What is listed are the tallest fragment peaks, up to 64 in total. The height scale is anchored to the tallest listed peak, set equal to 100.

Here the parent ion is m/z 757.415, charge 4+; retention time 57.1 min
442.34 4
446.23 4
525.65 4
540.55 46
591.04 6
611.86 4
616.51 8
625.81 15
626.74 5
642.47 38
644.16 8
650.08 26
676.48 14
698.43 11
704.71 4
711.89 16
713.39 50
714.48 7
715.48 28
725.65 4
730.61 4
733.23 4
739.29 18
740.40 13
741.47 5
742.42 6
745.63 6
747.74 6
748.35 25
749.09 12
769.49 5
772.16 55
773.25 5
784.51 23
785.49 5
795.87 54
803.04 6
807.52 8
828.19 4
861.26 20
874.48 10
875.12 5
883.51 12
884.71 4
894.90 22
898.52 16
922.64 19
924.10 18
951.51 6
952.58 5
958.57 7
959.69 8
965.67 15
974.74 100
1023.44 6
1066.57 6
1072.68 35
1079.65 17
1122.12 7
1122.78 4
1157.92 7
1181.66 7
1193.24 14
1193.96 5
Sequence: AKQQELAEPQVEAPVEVTPVVAAPVTTPK (confidence 0.99)
Molecular formula: C135H224N34O44
Bonds covered: 14 of 28
Residues whose order the peaks leave open: A1-L6, P9-V11, P14-E16, P19-V20, P24-V25, T26-K29
Fragment matches: {"442.34": "y9++", "446.23": "y4", "540.55": "y11++", "611.86": "b11++", "642.47": "y6", "676.48": "b12++", "698.43": "b6", "711.89": "b13++", "713.39": "y7", "714.48": "y7 iso1", "769.49": "b7", "784.51": "y8", "785.49": "y8 iso1", "803.04": "y16++", "874.48": "b16++", "883.51": "y9", "898.52": "b8", "924.10": "b17++", "965.67": "b18-H2O++ or y10-NH3", "974.74": "b18++", "1072.68": "b20++", "1079.65": "y11", "1122.12": "b21++", "1193.24": "b23++"}

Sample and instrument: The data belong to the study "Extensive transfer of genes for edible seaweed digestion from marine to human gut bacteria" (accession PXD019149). The origin of the sample is Bacteroides thetaiotaomicron. The proteins underwent trypsin digestion. Run on LTQ Orbitrap Classic, fragmented with CID. The fragment scans are low resolution (about ±0.5 m/z).